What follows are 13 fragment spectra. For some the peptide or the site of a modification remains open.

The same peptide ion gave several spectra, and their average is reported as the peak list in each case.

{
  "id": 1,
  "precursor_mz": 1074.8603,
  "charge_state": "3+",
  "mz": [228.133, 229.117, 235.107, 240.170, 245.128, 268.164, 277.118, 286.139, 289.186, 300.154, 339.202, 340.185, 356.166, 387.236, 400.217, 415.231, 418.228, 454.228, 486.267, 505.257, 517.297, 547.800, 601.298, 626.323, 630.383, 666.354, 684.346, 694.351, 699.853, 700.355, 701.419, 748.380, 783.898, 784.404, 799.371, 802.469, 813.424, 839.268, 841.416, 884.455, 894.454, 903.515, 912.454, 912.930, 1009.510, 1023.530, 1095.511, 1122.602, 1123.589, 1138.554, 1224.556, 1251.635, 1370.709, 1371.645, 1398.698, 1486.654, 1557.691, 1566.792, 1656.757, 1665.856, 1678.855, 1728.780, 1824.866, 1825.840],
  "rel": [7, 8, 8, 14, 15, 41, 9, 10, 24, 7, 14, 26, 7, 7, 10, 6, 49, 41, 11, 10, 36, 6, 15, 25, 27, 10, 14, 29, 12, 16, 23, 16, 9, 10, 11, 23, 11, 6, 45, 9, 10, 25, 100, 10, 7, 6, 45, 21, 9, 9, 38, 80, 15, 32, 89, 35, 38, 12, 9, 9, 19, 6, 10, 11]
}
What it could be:
1. LDGASLHFAPLEFPAVADF(diox)EC(cam)TTALVEAAK - very high, 99%
Mods: dioxidation on F19 and carbamidomethylation on C21
Monoisotopic mass: 3221.5591 Da
Protein: Uridine phosphorylase (udp, P12758)
Fragment ions: [(289.186, "y3"), (418.228, "y4"), (517.297, "y5"), (630.383, "y6"), (701.419, "y7"), (802.469, "y8"), (903.515, "y9"), (1371.645, "y12"), (1486.654, "y13"), (1557.691, "y14"), (1656.757, "y15"), (1824.866, "y17"), (912.930, "y17 2+"), (229.117, "b2"), (286.139, "b3"), (694.351, "b7"), (841.416, "b8"), (912.454, "b9"), (1009.510, "b10"), (505.257, "b10 2+"), (1122.602, "b11"), (1251.635, "b12"), (626.323, "b12 2+"), (1398.698, "b13"), (699.853, "b13 2+"), (748.380, "b14 2+"), (1566.792, "b15"), (783.898, "b15 2+"), (1665.856, "b16"), (400.217, "y4-H2O"), (894.454, "b9-H2O"), (666.354, "a7"), (813.424, "a8"), (884.455, "a9"), (1370.709, "a13"), (245.128, "int FP"), (268.164, "int PAV"), (277.118, "int EF"), (300.154, "int VEA"), (339.202, "int PAVA"), (340.185, "int PLE"), (356.166, "int HFA"), (415.231, "int FPAV"), (454.228, "int PAVAD"), (700.355, "b13 2+ isotope"), (784.404, "b15 2+ isotope"), (1123.589, "b11 isotope"), (1825.840, "y17 isotope")]

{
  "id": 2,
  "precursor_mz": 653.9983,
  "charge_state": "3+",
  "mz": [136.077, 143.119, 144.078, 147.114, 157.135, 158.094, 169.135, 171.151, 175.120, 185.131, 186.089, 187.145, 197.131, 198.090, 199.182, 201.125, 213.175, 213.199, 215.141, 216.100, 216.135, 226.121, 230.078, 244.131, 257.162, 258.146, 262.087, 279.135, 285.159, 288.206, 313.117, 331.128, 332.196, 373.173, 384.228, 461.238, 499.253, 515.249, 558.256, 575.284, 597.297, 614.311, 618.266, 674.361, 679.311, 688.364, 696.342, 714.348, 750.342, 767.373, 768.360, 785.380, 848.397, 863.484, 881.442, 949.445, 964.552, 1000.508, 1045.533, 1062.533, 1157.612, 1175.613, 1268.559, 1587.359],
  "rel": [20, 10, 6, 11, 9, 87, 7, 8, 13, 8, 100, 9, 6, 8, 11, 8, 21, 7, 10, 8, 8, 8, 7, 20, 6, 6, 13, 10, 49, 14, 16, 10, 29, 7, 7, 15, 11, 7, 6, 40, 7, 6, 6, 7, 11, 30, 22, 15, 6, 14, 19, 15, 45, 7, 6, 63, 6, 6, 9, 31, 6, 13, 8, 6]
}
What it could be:
1. (cam)-GAVVDNTALLTC(cam)LNEGQK - very high, 99%
Mods: carbamidomethylation on the N-terminus and carbamidomethylation on C12
Monoisotopic mass: 1958.9731 Da
Protein: Erythronate-4-phosphate dehydrogenase (pdxB, P05459)
Fragment ions: [(147.114, "y1"), (332.196, "y3"), (461.238, "y4"), (575.284, "y5"), (688.364, "y6"), (848.397, "y7"), (949.445, "y8"), (1062.533, "y9"), (1175.613, "y10"), (674.361, "y12 2+"), (186.089, "b2"), (285.159, "b3"), (384.228, "b4"), (499.253, "b5"), (714.348, "b7"), (785.380, "b8"), (258.146, "y2-NH3"), (558.256, "y5-NH3"), (279.135, "y5-H2O 2+"), (1157.612, "y10-H2O"), (696.342, "b7-H2O"), (767.373, "b8-H2O"), (768.360, "b8-NH3"), (881.442, "b9-NH3"), (158.094, "a2"), (257.162, "a3"), (157.135, "int AL-CO"), (185.131, "int AL"), (187.145, "int LT-CO"), (197.131, "int LT-H2O"), (198.090, "int NT-H2O"), (215.141, "int LT"), (216.100, "int NT"), (230.078, "int DN"), (262.087, "int TC(cam)"), (313.117, "int DNT-H2O"), (331.128, "int DNT")]

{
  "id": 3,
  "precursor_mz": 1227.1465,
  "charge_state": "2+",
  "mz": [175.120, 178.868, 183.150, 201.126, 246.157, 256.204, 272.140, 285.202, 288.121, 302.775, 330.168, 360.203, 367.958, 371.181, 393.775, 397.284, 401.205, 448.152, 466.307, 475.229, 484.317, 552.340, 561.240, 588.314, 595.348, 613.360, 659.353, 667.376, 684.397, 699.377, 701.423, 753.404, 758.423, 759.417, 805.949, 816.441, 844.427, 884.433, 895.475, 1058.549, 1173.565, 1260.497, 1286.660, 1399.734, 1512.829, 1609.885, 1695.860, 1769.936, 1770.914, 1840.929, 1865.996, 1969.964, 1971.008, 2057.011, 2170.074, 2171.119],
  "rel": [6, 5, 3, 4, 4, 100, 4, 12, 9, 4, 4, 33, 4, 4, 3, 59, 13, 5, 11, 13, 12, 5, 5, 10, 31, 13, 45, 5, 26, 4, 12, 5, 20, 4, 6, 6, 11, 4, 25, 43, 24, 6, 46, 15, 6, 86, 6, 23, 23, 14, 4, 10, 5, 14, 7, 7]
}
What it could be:
1. (cam)-LLLSEAC(cam)PLILDYHVALDNAR - very high, 99%
Mods: carbamidomethylation on the N-terminus and carbamidomethylation on C7
Monoisotopic mass: 2452.2784 Da
Protein: Adenylosuccinate synthetase (purA, P0A7D4)
Fragment ions: [(175.120, "y1"), (246.157, "y2"), (360.203, "y3"), (475.229, "y4"), (588.314, "y5"), (659.353, "y6"), (758.423, "y7"), (895.475, "y8"), (1058.549, "y9"), (1173.565, "y10"), (1286.660, "y11"), (1399.734, "y12"), (1512.829, "y13"), (1609.885, "y14"), (1769.936, "y15"), (1840.929, "y16"), (1969.964, "y17"), (2057.011, "y18"), (2170.074, "y19"), (397.284, "b3"), (484.317, "b4"), (613.360, "b5"), (684.397, "b6"), (844.427, "b7"), (1695.860, "b14"), (1865.996, "b16"), (466.307, "b4-H2O"), (595.348, "b5-H2O"), (256.204, "a2"), (816.441, "a7"), (201.126, "int LS"), (288.121, "int SEA"), (330.168, "int LSE"), (371.181, "int C(cam)PL"), (401.205, "int LSEA"), (448.152, "int SEAC(cam)"), (552.340, "int PLILD"), (759.417, "y7 isotope"), (1770.914, "y15 isotope")]

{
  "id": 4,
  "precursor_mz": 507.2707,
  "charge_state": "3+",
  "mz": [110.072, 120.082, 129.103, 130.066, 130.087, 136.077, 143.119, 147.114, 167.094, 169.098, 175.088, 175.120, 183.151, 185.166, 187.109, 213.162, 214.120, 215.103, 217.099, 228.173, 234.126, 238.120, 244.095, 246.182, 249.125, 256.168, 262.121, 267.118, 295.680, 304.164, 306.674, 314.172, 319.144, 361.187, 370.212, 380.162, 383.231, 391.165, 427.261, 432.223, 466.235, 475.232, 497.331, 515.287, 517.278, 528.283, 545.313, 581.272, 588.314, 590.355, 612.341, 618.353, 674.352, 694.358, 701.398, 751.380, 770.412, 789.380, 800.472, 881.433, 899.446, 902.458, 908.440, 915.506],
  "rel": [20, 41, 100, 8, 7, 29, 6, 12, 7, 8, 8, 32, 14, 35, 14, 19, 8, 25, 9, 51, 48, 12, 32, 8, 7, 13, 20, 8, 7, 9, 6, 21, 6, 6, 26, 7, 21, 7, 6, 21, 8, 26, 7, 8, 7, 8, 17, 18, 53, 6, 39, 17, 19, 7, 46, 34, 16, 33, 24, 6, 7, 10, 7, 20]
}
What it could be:
1. AHR(carb)PIIDELQER - very high, 99%
Mods: carbamylation on R3
Monoisotopic mass: 1518.7903 Da
Protein: Biosynthetic arginine decarboxylase (speA, P21170)
Fragment ions: [(175.120, "y1"), (304.164, "y2"), (432.223, "y3"), (545.313, "y4"), (674.352, "y5"), (789.380, "y6"), (902.458, "y7"), (618.353, "b5"), (528.283, "y4-NH3"), (590.355, "a5"), (110.072, "immonium H")]

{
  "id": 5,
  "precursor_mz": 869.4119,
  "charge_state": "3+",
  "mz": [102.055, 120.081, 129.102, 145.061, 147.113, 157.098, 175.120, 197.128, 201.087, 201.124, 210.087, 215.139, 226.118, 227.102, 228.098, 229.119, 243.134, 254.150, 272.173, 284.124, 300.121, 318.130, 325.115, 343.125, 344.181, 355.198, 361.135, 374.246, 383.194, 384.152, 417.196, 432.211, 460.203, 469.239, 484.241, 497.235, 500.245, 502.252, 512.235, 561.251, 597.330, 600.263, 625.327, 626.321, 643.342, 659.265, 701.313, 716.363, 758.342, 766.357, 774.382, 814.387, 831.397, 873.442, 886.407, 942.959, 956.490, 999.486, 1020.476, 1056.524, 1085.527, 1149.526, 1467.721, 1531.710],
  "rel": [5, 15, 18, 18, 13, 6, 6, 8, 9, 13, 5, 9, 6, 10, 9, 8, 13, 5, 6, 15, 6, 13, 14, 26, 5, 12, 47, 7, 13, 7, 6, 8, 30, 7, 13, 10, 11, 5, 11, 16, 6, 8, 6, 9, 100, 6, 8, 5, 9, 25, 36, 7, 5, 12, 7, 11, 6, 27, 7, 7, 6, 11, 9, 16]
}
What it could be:
1. TTDVTGTIE(co2)LPEGVEM(ox)VMPGDNIK - high, 90%
Mods: carboxylation on E9 and oxidation on M16
Monoisotopic mass: 2605.2139 Da
Fragment ions: [(147.113, "y1"), (374.246, "y3"), (643.342, "y6"), (774.382, "y7"), (873.442, "y8"), (1020.476, "y9"), (1149.526, "y10"), (1531.710, "y14"), (766.357, "y14 2+"), (318.130, "b3"), (417.196, "b4"), (129.102, "y1-H2O"), (625.327, "y6-H2O"), (626.321, "y6-NH3"), (956.490, "y9-CH4SO"), (1085.527, "y10-CH4SO"), (1467.721, "y14-CH4SO"), (814.387, "y15-NH3 2+"), (300.121, "b3-H2O"), (284.124, "int PEG"), (383.194, "int PEGV"), (384.152, "int PGDN"), (497.235, "int PGDNI"), (512.235, "int PEGVE"), (659.265, "int PEGVEM(ox)"), (102.055, "immonium E")]

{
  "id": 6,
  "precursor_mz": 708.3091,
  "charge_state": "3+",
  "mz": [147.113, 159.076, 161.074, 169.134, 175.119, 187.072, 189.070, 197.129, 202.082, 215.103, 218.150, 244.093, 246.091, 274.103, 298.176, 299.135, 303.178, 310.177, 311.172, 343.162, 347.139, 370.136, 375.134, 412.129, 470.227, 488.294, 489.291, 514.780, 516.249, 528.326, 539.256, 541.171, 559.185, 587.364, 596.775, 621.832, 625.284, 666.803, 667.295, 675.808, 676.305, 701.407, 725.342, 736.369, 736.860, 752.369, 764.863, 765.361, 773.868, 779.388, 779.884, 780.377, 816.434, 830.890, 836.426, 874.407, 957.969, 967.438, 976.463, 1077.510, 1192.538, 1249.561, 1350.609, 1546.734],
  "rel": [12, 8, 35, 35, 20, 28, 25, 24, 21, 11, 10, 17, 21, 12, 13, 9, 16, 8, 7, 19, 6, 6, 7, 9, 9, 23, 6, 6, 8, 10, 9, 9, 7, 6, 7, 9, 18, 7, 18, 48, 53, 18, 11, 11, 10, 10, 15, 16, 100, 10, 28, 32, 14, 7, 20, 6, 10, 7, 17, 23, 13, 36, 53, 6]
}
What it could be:
1. GMGESNPVTGNTC(cm)DNVK(cm)QR - high, 90%
Mods: carboxymethylation on C13 and carboxymethylation on K17
Monoisotopic mass: 2121.9055 Da
Protein: Outer membrane protein A (ompA, P0A910)
Fragment ions: [(175.119, "y1"), (303.178, "y2"), (676.305, "y11 2+"), (189.070, "b2"), (246.091, "b3"), (375.134, "b4"), (667.295, "y11-H2O 2+"), (765.361, "y13-H2O 2+"), (559.185, "b6-NH3"), (161.074, "a2"), (347.139, "a4"), (274.103, "int GES"), (298.176, "int PVT"), (299.135, "int SNP"), (311.172, "int NPV")]

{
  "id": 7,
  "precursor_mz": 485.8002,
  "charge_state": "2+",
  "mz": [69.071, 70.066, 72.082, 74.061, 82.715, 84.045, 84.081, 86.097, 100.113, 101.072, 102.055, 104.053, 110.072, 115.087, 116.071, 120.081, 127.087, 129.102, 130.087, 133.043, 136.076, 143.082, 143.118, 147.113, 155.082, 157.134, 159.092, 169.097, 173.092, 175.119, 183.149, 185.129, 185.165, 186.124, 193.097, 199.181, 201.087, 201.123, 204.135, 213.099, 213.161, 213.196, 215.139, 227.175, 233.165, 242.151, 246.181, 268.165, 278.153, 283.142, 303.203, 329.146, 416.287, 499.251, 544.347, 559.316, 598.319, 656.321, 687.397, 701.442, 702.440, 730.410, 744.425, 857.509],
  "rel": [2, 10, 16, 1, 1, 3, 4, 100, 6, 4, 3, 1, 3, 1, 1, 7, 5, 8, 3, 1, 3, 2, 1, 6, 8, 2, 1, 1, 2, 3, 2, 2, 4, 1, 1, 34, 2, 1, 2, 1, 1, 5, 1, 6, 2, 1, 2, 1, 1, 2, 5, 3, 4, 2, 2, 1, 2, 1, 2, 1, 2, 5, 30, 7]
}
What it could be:
1. IIGE(me)QLGVK - very high, 99%
Mods: methylation on E4
Monoisotopic mass: 969.5859 Da
Protein: Acyl carrier protein (acpP, P0A6A8)
Fragment ions: [(147.113, "y1"), (246.181, "y2"), (303.203, "y3"), (416.287, "y4"), (544.347, "y5"), (687.397, "y6"), (744.425, "y7"), (857.509, "y8"), (227.175, "b2"), (129.102, "y1-H2O"), (130.087, "y1-NH3"), (199.181, "a2"), (173.092, "int GE(me)-CO"), (201.087, "int GE(me)"), (242.151, "int QL"), (329.146, "int GE(me)Q"), (72.082, "immonium V"), (84.045, "immonium Q-NH3"), (84.081, "immonium K-NH3"), (86.097, "immonium L/I"), (101.072, "immonium Q")]

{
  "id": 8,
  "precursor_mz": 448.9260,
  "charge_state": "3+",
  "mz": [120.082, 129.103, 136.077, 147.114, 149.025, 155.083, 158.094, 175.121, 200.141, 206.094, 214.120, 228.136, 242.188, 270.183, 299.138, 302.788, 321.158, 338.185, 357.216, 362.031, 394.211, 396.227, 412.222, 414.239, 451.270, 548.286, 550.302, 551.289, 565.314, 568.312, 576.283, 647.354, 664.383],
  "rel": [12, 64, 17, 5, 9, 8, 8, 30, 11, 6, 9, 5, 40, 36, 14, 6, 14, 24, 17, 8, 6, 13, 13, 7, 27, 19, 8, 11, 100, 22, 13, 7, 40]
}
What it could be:
1. (cam)-VLSGPGLVNLYR - very high, 99%
Mods: carbamidomethylation on the N-terminus
Monoisotopic mass: 1343.7561 Da
Protein: Glucokinase (glk, P0A6V8)
Fragment ions: [(175.121, "y1"), (338.185, "y2"), (451.270, "y3"), (565.314, "y4"), (664.383, "y5"), (270.183, "b2"), (357.216, "b3"), (414.239, "b4"), (568.312, "b6"), (158.094, "y1-NH3"), (321.158, "y2-NH3"), (548.286, "y4-NH3"), (647.354, "y5-NH3"), (396.227, "b4-H2O"), (550.302, "b6-H2O"), (129.103, "a1"), (242.188, "a2"), (155.083, "int GP"), (200.141, "int NL-CO"), (214.120, "int VN"), (228.136, "int NL"), (299.138, "int SGPG"), (136.077, "immonium Y")]

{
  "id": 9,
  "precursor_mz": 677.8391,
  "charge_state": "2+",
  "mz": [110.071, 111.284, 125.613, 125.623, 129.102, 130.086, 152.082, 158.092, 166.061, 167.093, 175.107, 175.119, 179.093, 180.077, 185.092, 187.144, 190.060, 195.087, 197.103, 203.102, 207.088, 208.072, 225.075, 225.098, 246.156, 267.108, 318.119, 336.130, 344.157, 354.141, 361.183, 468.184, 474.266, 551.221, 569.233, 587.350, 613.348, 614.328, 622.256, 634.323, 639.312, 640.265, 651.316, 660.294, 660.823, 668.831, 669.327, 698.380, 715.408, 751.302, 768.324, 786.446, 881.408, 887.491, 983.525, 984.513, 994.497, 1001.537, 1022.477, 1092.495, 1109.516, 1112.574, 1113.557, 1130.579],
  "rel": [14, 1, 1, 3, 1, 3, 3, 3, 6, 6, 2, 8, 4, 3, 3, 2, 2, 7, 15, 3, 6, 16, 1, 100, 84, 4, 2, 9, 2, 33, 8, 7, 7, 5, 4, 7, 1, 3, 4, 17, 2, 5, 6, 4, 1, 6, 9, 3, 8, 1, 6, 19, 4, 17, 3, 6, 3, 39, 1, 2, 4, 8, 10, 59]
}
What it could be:
1. SHENTAQIIDAR - very high, 99%
Mods: none
Monoisotopic mass: 1353.6637 Da
Protein: 3-mercaptopyruvate sulfurtransferase (sseA, P31142)
Fragment ions: [(175.119, "y1"), (246.156, "y2"), (361.183, "y3"), (474.266, "y4"), (587.350, "y5"), (715.408, "y6"), (786.446, "y7"), (887.491, "y8"), (1001.537, "y9"), (1130.579, "y10"), (634.323, "y11 2+"), (225.098, "b2"), (354.141, "b3"), (468.184, "b4"), (569.233, "b5"), (640.265, "b6"), (768.324, "b7"), (881.408, "b8"), (994.497, "b9"), (1109.516, "b10"), (158.092, "y1-NH3"), (344.157, "y3-NH3"), (698.380, "y6-NH3"), (983.525, "y9-H2O"), (984.513, "y9-NH3"), (1112.574, "y10-H2O"), (1113.557, "y10-NH3"), (207.088, "b2-H2O"), (336.130, "b3-H2O"), (551.221, "b5-H2O"), (622.256, "b6-H2O"), (751.302, "b7-NH3"), (1092.495, "b10-NH3"), (197.103, "a2"), (668.831, "precursor-H2O 2+"), (669.327, "precursor-NH3 2+"), (267.108, "int HE"), (110.071, "immonium H")]

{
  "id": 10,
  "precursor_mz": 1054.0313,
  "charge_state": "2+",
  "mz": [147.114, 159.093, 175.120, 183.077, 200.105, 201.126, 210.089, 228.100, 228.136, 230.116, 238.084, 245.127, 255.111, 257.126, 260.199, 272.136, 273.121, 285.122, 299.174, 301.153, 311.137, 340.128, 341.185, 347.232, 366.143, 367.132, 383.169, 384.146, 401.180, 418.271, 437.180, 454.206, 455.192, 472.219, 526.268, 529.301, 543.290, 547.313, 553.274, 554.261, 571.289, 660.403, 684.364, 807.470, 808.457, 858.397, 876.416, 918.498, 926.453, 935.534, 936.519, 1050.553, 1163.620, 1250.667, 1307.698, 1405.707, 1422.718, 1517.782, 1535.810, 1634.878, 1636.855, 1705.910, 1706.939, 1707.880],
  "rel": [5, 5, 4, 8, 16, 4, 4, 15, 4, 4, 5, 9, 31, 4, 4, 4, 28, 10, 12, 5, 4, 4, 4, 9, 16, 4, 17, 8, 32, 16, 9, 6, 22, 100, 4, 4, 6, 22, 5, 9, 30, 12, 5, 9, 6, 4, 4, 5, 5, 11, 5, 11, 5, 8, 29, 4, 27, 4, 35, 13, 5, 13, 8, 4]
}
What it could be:
1. (cm)-NTQAVLDGSLDQFIEASLK - very high, 99%
Mods: carboxymethylation on the N-terminus
Monoisotopic mass: 2106.0481 Da
Protein: Peptide chain release factor RF2 (prfB, P07012)
Fragment ions: [(147.114, "y1"), (260.199, "y2"), (347.232, "y3"), (418.271, "y4"), (547.313, "y5"), (660.403, "y6"), (807.470, "y7"), (935.534, "y8"), (1050.553, "y9"), (1250.667, "y11"), (1307.698, "y12"), (1422.718, "y13"), (1535.810, "y14"), (1634.878, "y15"), (1705.910, "y16"), (529.301, "y5-H2O"), (918.498, "y8-NH3"), (1405.707, "y13-NH3"), (1517.782, "y14-H2O"), (455.192, "b4-H2O"), (554.261, "b5-H2O"), (299.174, "int QAV"), (301.153, "int TQA"), (1706.939, "y16 isotope")]

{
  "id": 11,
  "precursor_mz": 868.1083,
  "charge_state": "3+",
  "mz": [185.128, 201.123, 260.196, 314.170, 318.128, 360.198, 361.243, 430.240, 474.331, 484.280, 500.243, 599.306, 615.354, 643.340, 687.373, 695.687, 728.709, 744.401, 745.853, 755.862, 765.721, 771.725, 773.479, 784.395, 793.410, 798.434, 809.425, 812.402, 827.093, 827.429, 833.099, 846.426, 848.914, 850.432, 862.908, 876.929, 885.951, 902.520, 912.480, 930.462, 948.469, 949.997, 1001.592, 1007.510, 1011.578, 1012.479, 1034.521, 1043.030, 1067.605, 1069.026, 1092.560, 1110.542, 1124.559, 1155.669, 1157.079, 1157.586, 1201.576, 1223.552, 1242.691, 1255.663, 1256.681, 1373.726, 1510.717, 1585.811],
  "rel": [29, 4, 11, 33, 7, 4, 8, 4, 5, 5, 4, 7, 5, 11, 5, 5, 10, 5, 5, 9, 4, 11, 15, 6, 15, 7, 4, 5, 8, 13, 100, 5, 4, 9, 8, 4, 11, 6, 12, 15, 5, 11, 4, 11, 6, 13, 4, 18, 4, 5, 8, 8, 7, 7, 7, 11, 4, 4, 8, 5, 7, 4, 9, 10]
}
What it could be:
1. ALEVADKANPDMSAM(cam)VEGIELTLK - moderate, 75%
2. ALEVADKANPDM(cam)SAMVEGIELTLK - very low, 25%
Too few site-determining ions to place the modification firmly.
Protein: Protein GrpE (grpE, P09372)
Fragment ions (top candidate): [(260.196, "y2"), (361.243, "y3"), (474.331, "y4"), (773.479, "y7"), (902.520, "y8"), (1001.592, "y9"), (185.128, "b2"), (314.170, "b3"), (484.280, "b5"), (599.306, "b6"), (798.434, "b8"), (912.480, "b9"), (1124.559, "b11"), (1242.691, "y11-H2O")]

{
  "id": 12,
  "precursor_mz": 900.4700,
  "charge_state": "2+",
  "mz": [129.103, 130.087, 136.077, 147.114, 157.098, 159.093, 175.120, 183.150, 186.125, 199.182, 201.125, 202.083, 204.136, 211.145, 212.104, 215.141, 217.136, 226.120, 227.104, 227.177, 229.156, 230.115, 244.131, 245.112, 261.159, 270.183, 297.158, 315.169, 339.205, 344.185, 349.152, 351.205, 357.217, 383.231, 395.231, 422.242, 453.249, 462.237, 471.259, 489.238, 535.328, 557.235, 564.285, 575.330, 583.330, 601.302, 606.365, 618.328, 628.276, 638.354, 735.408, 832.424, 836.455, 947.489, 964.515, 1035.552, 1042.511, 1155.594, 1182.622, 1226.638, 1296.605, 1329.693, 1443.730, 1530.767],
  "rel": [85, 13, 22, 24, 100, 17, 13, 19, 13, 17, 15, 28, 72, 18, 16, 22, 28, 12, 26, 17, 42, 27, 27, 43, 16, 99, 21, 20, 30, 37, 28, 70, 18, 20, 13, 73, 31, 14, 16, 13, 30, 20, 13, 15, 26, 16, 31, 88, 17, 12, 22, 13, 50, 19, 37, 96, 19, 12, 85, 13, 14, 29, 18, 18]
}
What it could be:
1. (carb)-LLSNFFAQTEALAFGK - very high, 99%
Mods: carbamylation on the N-terminus
Monoisotopic mass: 1798.9254 Da
Protein: Glucose-6-phosphate isomerase (pgi, P0A6T1)
Fragment ions: [(147.114, "y1"), (204.136, "y2"), (351.205, "y3"), (422.242, "y4"), (535.328, "y5"), (606.365, "y6"), (735.408, "y7"), (1035.552, "y10"), (1182.622, "y11"), (1329.693, "y12"), (1443.730, "y13"), (1530.767, "y14"), (157.098, "b1"), (270.183, "b2"), (357.217, "b3"), (471.259, "b4"), (618.328, "b5"), (130.087, "y1-NH3"), (186.125, "y2-H2O"), (339.205, "b3-H2O"), (453.249, "b4-H2O"), (601.302, "b5-NH3"), (129.103, "a1"), (201.125, "int LS"), (202.083, "int SN"), (212.104, "int QT-H2O"), (230.115, "int QT"), (297.158, "int LSN-H2O"), (315.169, "int LSN"), (349.152, "int SNF"), (462.237, "int LSNF")]

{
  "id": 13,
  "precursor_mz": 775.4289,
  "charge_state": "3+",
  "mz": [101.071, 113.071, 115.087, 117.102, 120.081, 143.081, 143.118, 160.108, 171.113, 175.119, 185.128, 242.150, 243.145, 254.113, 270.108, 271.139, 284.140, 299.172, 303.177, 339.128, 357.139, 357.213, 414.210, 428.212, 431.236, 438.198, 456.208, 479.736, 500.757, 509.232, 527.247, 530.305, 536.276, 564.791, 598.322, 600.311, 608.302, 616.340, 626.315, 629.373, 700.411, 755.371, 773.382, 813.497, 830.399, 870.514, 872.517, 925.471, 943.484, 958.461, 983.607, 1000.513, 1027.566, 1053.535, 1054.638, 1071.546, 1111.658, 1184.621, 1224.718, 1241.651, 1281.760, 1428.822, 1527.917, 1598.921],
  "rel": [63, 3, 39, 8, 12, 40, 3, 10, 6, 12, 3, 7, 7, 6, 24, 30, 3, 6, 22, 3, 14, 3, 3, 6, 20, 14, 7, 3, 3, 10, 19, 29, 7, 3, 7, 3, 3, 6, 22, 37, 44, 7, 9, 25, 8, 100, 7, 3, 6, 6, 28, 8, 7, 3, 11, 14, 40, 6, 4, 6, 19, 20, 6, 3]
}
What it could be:
1. (carb)-VQPGDSVAVFGLGAIGLAVVQGAR - very high, 99%
Mods: carbamylation on the N-terminus
Monoisotopic mass: 2323.2648 Da
Protein: S-(hydroxymethyl)glutathione dehydrogenase (frmA, P25437)
Fragment ions: [(175.119, "y1"), (303.177, "y3"), (431.236, "y4"), (530.305, "y5"), (629.373, "y6"), (700.411, "y7"), (813.497, "y8"), (870.514, "y9"), (983.607, "y10"), (1054.638, "y11"), (1111.658, "y12"), (1281.760, "y14"), (1428.822, "y15"), (1527.917, "y16"), (1598.921, "y17"), (1027.566, "y22 2+"), (143.081, "b1"), (271.139, "b2"), (414.210, "y4-NH3"), (254.113, "b2-NH3"), (115.087, "a1"), (243.145, "a2"), (143.118, "int VA-CO"), (171.113, "int VA"), (185.128, "int AI"), (242.150, "int LGA"), (270.108, "int PGD"), (299.172, "int GLGA"), (357.139, "int PGDS"), (357.213, "int SVAV"), (456.208, "int PGDSV"), (527.247, "int PGDSVA"), (101.071, "immonium Q"), (120.081, "immonium F")]

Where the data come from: The biological source of the sample is Escherichia coli. Fragmented using HCD.